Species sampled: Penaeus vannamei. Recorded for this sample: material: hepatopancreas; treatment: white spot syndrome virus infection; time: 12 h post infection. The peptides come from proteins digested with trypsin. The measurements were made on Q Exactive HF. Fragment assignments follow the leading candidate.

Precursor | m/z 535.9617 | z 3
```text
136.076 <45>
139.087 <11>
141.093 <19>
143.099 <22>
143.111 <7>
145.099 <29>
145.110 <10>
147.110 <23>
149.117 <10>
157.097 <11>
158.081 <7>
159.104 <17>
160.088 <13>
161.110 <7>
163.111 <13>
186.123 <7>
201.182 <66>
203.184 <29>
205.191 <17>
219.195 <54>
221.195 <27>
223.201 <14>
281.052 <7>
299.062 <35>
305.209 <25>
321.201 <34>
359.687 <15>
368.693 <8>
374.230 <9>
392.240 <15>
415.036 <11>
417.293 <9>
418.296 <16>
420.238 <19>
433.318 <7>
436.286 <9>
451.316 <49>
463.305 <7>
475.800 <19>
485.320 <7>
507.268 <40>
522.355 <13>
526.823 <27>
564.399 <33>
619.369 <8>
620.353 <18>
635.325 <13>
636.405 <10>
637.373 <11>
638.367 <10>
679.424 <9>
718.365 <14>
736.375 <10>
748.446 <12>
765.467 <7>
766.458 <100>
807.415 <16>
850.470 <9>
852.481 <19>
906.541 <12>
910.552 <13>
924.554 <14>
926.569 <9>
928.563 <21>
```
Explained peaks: {"y1": 451.316, "y2": 522.355, "y3": 636.405, "b1": 420.238, "b3": 635.325, "b4": 736.375, "b5": 807.415, "y3-NH3": 619.369, "b4-H2O": 718.365, "a1": 392.240, "imm Y": 136.076, "tag ion": 305.209}
Best candidate: (+304.21)-DTNTAYNAK(+304.21), 0.99
Precursor error: +0.8 ppm
Intensity explained: 20%
Cleavages seen: 7 of 8
Protein match: Uncharacterized protein (C7M84_022199, A0A423U7B2)
Protein positions: 137-145
Protein's organism: Penaeus vannamei
Residues whose order the peaks leave open: T2-N3